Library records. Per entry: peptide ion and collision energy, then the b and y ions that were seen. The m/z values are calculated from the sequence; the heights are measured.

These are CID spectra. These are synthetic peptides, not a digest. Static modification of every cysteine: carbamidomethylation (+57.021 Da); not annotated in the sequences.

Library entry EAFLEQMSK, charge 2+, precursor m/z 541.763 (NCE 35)
201.087;4 b2
234.145;16 y2
348.155;5 b3
365.185;17 y3
368.189;3 y6 2+
441.723;37 y7 2+
461.239;5 b4
477.242;2 y8 2+
493.244;56 y4
590.282;2 b5
622.286;100 y5
718.341;4 b6
735.371;29 y6
849.381;3 b7
882.439;17 y7
936.413;4 b8

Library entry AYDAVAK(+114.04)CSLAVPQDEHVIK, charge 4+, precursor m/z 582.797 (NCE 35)
235.108;4 b2
350.135;5 b3
417.211;1 b7 2+
421.172;4 b4
445.914;2 y12 3+
483.256;19 y8 2+
496.324;1 y4
497.227;2 b8 2+
499.257;4 y13 3+
520.240;8 b5
532.790;7 y9 2+
540.743;2 b9 2+
568.309;21 y10 2+
591.277;2 b6
597.285;2 b10 2+
603.649;29 y15 3+
624.851;3 y11 2+
625.367;4 y5
632.803;2 b11 2+
636.672;18 y16 3+
660.351;21 y17 3+
668.367;9 y12 2+
682.337;2 b12 2+
690.330;1 b18 3+
698.693;100 y18 3+
730.864;2 b13 2+
740.394;2 y6
748.382;4 y13 2+
753.048;6 y19 3+
833.415;1 b7
869.451;1 y14 2+
904.970;2 y15 2+
965.505;6 y8

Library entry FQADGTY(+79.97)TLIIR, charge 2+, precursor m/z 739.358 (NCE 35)
276.134;41 b2
288.203;19 y2
347.171;18 b3
401.287;15 y3
429.728;2 y6 2+
462.198;26 b4
480.252;3 y7 2+
508.762;4 y8 2+
514.371;7 y4
519.220;5 b5
566.276;3 y9 2+
601.794;11 y10 2+
615.419;12 y5
620.267;5 b6
665.824;9 y11 2+
858.448;23 y6
863.297;4 b7
959.496;13 y7
964.345;2 b8
1016.518;73 y8
1077.429;7 b9
1131.545;46 y9
1190.513;12 b10
1202.582;100 y10
1303.597;14 b11
1330.640;3 y11

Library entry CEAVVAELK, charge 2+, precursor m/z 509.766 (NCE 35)
260.197;21 y2
290.081;32 b2
361.118;43 b3
389.239;6 y3
460.277;49 y4
559.345;72 y5
630.292;3 b6
658.413;40 y6
729.451;100 y7
759.334;12 b7
858.493;3 y8
872.418;3 b8

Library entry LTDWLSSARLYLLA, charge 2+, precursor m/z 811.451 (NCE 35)
316.223;5 y3
330.166;1 b3
479.286;3 y4
516.245;2 b4
572.311;3 b10 2+
592.370;2 y5
629.329;11 b5
646.872;2 y11 2+
653.843;14 b11 2+
704.385;3 y12 2+
710.385;100 b12 2+
716.361;7 b6
748.472;11 y6
754.909;2 y13 2+
766.927;93 b13 2+
803.393;5 b7
819.509;3 y7
874.430;3 b8
906.541;6 y8
993.573;20 y9
1030.532;7 b9
1106.657;5 y10
1143.616;10 b10
1306.679;20 b11
1407.763;1 y12
1419.763;20 b12

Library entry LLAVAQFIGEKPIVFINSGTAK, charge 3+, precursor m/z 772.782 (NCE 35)
227.175;2 b2
298.213;4 b3
397.281;3 b4
463.251;1 y5
468.318;3 b5
525.303;2 y10 2+
573.830;26 y11 2+
577.294;8 y6
585.848;2 b11 2+
596.377;3 b6
634.374;3 b12 2+
637.877;14 y12 2+
690.378;12 y7
702.398;5 y13 2+
730.909;24 y14 2+
740.450;8 b14 2+
743.445;5 b7
787.451;11 y15 2+
813.984;6 b15 2+
837.446;18 y8
856.529;12 b8
860.985;14 y16 2+
870.527;4 b16 2+
913.551;3 b9
925.015;19 y17 2+
927.548;2 b17 2+
936.515;11 y9
960.533;51 y18 2+
971.064;4 b18 2+
999.575;2 b19 2+
1010.067;26 y19 2+
1042.593;10 b10
1045.586;100 y20 2+
1049.599;2 y10
1085.617;1 b21 2+
1102.128;4 y21 2+
1146.652;12 y11
1170.688;10 b11

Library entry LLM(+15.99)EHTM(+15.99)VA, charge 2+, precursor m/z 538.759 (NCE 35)
189.123;6 y2
227.175;7 b2
336.159;2 y3
374.211;4 b3
425.675;3 y7 2+
437.206;14 y4
444.701;29 b7 2+
482.217;2 y8 2+
494.236;100 b8 2+
503.253;5 b4
574.265;3 y5
640.312;5 b5
703.308;6 y6
741.360;2 b6
850.343;27 y7
888.395;24 b7
963.427;1 y8

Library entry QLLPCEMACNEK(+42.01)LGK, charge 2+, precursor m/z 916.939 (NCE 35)
317.218;3 y3
355.234;8 b3
445.724;1 y7 2+
487.324;2 y4
616.366;3 y5
691.299;1 y11 2+
730.409;9 y6
739.825;100 y12 2+
741.360;5 b6
796.367;24 y13 2+
815.375;6 b13 2+
843.886;3 b14 2+
852.910;8 y14 2+
872.400;9 b7
890.440;10 y7
943.438;2 b8
961.477;12 y8
1092.518;7 y9
1217.511;2 b10
1221.560;5 y10
1346.554;2 b11
1478.644;39 y12
1591.728;3 y13
1629.743;2 b13
1686.765;1 b14

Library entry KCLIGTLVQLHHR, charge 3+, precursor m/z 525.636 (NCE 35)
175.119;9 y1
201.612;2 b3 2+
225.122;4 y3 2+
258.154;2 b4 2+
281.664;3 y4 2+
286.665;2 b5 2+
289.133;3 b2
312.178;14 y2
337.189;5 b6 2+
345.693;2 y5 2+
393.731;5 b7 2+
395.228;9 y6 2+
402.217;2 b3
443.265;6 b8 2+
449.237;22 y3
451.770;3 y7 2+
502.293;7 y8 2+
507.294;47 b9 2+
515.301;7 b4
530.804;5 y9 2+
562.321;16 y4
563.836;8 b10 2+
572.323;3 b5
587.346;17 y10 2+
632.366;7 b11 2+
643.888;28 y11 2+
673.370;12 b6
690.379;21 y5
700.895;12 b12 2+
723.904;100 y12 2+
786.454;12 b7
789.448;10 y6
885.523;6 b8
902.532;3 y7
1013.581;3 b9
1060.601;3 y9
1126.665;2 b10

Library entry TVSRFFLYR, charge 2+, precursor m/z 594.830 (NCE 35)
175.119;39 y1
201.123;13 b2
288.155;13 b3
299.671;4 y4 2+
338.182;26 y2
444.257;30 b4
451.266;35 y3
494.772;22 y7 2+
507.774;4 b8 2+
544.306;26 y8 2+
598.335;9 y4
738.393;35 b6
745.403;87 y5
851.477;83 b7
901.504;4 y6
988.536;4 y7
1014.541;100 b8

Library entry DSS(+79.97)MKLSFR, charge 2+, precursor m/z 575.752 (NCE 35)
175.119;1 y1
203.066;2 b2
322.187;2 y2
370.065;1 b3
391.223;11 y6 2+
409.219;9 y3
474.722;7 y7 2+
501.105;1 b4
518.238;100 y8 2+
522.303;14 y4
650.398;6 y5
742.284;2 b6
781.439;25 y6

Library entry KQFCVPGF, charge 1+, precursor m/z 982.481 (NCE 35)
320.160;3 y3
404.229;2 b3
419.229;3 y4
564.260;2 b4
663.328;100 b5
726.328;2 y6
760.381;3 b6
817.403;7 b7
854.387;2 y7